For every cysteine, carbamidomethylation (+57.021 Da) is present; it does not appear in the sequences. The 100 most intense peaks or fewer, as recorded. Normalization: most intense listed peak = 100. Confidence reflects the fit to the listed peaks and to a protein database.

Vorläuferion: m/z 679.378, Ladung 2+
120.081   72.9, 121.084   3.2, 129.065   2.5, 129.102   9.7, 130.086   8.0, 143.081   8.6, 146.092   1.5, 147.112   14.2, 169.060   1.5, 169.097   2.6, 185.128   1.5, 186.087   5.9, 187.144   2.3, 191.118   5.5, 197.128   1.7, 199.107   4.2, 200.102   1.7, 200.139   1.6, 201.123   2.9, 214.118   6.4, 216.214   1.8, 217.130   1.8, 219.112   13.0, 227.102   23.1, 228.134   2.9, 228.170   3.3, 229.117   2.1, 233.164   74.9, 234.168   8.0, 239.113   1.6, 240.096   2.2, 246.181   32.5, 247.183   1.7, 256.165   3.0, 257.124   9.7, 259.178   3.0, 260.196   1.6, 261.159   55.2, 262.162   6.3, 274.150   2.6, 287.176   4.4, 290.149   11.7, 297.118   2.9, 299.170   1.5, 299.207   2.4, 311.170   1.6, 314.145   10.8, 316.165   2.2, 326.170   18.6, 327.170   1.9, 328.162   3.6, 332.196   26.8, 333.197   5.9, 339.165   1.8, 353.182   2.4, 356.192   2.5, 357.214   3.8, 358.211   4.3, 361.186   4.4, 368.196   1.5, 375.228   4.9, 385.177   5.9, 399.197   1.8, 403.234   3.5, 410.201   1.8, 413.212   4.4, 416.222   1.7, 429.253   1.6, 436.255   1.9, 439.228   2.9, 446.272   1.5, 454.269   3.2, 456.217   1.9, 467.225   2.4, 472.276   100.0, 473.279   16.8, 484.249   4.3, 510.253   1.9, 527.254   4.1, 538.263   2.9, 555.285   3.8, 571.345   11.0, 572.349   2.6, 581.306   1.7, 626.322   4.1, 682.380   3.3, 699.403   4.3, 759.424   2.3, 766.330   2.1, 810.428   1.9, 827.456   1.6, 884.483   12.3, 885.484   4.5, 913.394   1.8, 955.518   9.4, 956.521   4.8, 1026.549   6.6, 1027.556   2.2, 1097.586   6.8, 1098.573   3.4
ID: LFAAAGQQVPEVK, probability 99%
Modified residues: none | Formula: C62H100N16O18 | Theoretical neutral mass: 1356.7402 Da | Share of listed intensity explained: 86% | Bond coverage: 10 of 12 | Source protein: Chaperone protein HtpG (htpG, B4F1Q3) | Residues: 554-566 | Protein's organism: Proteus mirabilis | Precursor neutral mass: 1356.741 Da
Peak annotations: F immonium (120.081); F immonium isotope (121.084); internal AG (129.065); y(1)-H2O (129.102); y(1)-NH3 (130.086); internal AA (143.081); y(1) (147.112); internal GQ (186.087); internal FA-CO (191.118); internal VP (197.128); internal PE-CO (199.107); internal AAG (200.102); internal QV-CO (200.139); internal EV-CO (201.123); internal AAA (214.118); internal FA (219.112); internal PE (227.102); internal QV (228.134); y(2)-H2O (228.170); internal EV (229.117); a(2) (233.164); a(2) isotope (234.168); y(2) (246.181); y(2) isotope (247.183); internal QQ (257.124); b(2) (261.159); b(2) isotope (262.162); internal FAA (290.149); internal GQQ (314.145); internal VPE (326.170); internal VPE isotope (327.170); internal AAGQ (328.162); b(3) (332.196); b(3) isotope (333.197); internal QQV (356.192); y(3)-H2O (357.214); internal FAAA (361.186); b(4) (403.234); internal GQQV (413.212); y(4)-H2O (454.269); y(4) (472.276); y(4) isotope (473.279); y(5) (571.345); y(5) isotope (572.349); y(6)-NH3 (682.380); y(6) (699.403); y(7)-NH3 (810.428); y(7) (827.456); y(8) (884.483); y(8) isotope (885.484); y(9) (955.518); y(9) isotope (956.521); y(10) (1026.549); y(10) isotope (1027.556); y(11) (1097.586)

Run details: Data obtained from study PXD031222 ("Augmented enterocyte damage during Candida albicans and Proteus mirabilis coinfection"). Species listed for the study: Candida albicans and Proteus mirabilis HI4320. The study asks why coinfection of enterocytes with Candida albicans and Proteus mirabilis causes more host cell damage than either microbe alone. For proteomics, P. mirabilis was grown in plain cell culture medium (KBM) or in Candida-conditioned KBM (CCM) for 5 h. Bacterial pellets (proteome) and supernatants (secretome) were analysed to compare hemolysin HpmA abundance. Recorded for this sample: strain: HI4320; medium: KBM cell culture medium; treatment: none (unconditioned medium); time: 5 h. Protein digestion was performed with trypsin. The instrument was Q Exactive HF.